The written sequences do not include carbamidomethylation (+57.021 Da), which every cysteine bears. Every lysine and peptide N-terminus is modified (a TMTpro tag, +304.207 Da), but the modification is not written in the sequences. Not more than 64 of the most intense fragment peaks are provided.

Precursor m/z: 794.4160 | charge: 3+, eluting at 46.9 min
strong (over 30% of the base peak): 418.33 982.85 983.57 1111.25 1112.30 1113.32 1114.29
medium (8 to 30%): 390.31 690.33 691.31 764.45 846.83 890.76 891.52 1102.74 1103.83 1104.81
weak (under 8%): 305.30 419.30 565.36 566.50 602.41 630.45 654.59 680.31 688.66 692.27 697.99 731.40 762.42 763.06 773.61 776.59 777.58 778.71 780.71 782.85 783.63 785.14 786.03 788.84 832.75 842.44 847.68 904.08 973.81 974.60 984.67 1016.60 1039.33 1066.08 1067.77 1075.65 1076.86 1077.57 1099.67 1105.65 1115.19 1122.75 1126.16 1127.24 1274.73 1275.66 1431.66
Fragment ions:
982.85: y16^2
418.33: b1
690.33: y7
890.76: y14^2
846.83: b10^2
390.31: a1
691.31: y7 isotope
602.41: b3
419.30: b1 isotope
1075.65: b15^2
697.99: y11^2
654.59: y10^2
630.45: b9^2
1122.75: y8
Candidate: LPSPCQSGQKPCGSGGR
Posterior probability: 99%
Precursor error: +1.0 ppm | Share of listed intensity explained: 35% | Bonds covered: 7 of 16 | Neutral mass: 2380.226 Da

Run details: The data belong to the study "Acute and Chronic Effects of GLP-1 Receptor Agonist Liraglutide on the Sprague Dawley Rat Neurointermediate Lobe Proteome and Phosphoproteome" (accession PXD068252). organism=Rattus norvegicus. Experimental condition: material: neurointermediate lobe of pituitary; strain: Sprague Dawley; fraction: 12. Peptides were generated by digestion with trypsin. Acquisition details: instrument Orbitrap Fusion Lumos, fragmentation CID. Fragment masses are of low resolution, good to about 0.5 m/z.